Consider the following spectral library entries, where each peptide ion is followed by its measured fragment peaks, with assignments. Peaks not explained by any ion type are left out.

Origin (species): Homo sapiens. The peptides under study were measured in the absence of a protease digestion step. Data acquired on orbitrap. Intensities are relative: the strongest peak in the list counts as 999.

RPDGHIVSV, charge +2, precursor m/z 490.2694
70.07 [126] <imm. P>
72.08 [174] <imm. V>
86.10 [555] <imm. L/I>
110.07 [31] <imm. H>
118.09 [41] <y1>
185.17 [75] <int IV-CO>
187.11 [67] <y2-H2O>
205.12 [137] <y2>
213.16 [70] <int IV>
254.16 [38] <b2>
369.19 [21] <b3>
563.27 [999] <b5>
648.36 [178] <a6>
676.35 [749] <b6>
747.43 [120] <a7>
775.42 [170] <b7>
844.44 [111] <b8-H2O>
862.45 [136] <b8>
Certainty: 99%

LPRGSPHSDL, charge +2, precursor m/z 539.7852
86.10 [378] <imm. L/I>
110.07 [108] <imm. H>
132.10 [87] <y1>
183.15 [69] <a2>
211.14 [85] <b2>
247.13 [24] <y2>
465.73 [48] <b9-NH3(2+)>
511.30 [113] <b5>
745.41 [734] <b7>
814.43 [44] <b8-H2O>
832.44 [315] <b8>
929.45 [238] <b9-H2O>
947.46 [999] <b9>
965.48 [222] <y9>
Certainty: 99%

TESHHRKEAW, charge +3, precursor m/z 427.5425
102.06 [58] <imm. E>
110.07 [139] <imm. H>
159.09 [175] <imm. W>
203.10 [318] <a2>
205.10 [103] <y1>
231.10 [96] <b2>
276.13 [31] <y2>
413.72 [37] <y6(2+)>
516.76 [36] <y8-H2O(2+)>
689.37 [35] <y5>
826.44 [289] <y6>
963.49 [270] <y7>
1050.52 [999] <y8>
1076.53 [161] <b9>
1161.55 [352] <y9-H2O>
1179.57 [343] <y9>
Certainty: 99%

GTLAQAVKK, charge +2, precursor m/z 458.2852
72.08 [897] <imm. V>
74.06 [61] <imm. T>
84.05 [41] <imm. Q-NH3>
84.08 [230] <imm. K-NH3>
86.10 [999] <imm. L/I>
101.07 [68] <imm. Q>
130.09 [52] <y1-NH3>
147.11 [233] <y1>
159.08 [171] <b2>
244.17 [49] <a3>
254.15 [301] <b3-H2O>
257.20 [366] <y2-H2O>
275.21 [74] <y2>
445.32 [91] <y4>
449.28 [51] <precursor-H2O(2+)>
573.37 [168] <y5>
644.41 [457] <y6>
757.49 [481] <y7>
915.57 [291] <precursor>
Certainty: 99%

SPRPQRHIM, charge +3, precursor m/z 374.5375
84.05 [34] <imm. Q-NH3>
86.10 [673] <imm. L/I>
104.05 [187] <imm. M>
110.07 [238] <imm. H>
150.06 [207] <y1>
157.10 [38] <a2>
254.16 [40] <int PR>
263.14 [40] <y2>
341.19 [25] <b3>
722.41 [444] <b6>
772.43 [81] <int PRPQRH>
781.41 [70] <y6>
831.47 [283] <a7>
842.44 [133] <b7-NH3>
859.47 [999] <b7>
920.49 [43] <y7-NH3>
937.51 [90] <y7>
944.56 [392] <a8>
972.54 [180] <b8>
1017.54 [67] <y8-NH3>
1034.57 [986] <y8>
1121.60 [313] <precursor>
Certainty: 99%

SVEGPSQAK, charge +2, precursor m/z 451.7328
70.07 [70] <imm. P>
72.08 [65] <imm. V>
84.05 [13] <imm. E-H2O>
101.07 [15] <imm. Q>
102.06 [26] <imm. E>
129.10 [66] <y1-H2O>
147.11 [30] <y1>
159.11 [999] <a2>
187.11 [311] <b2>
201.12 [83] <y2-NH3>
218.15 [43] <y2>
295.14 [13] <int PSQ-H2O>
313.15 [20] <int PSQ>
316.15 [15] <b3>
328.20 [13] <y3-H2O>
329.18 [20] <y3-NH3>
346.21 [35] <y3>
370.17 [21] <int GPSQ>
433.24 [36] <y4>
513.27 [11] <y5-NH3>
530.29 [169] <y5>
587.32 [277] <y6>
698.35 [157] <y7-H2O>
716.36 [360] <y7>
Certainty: 99%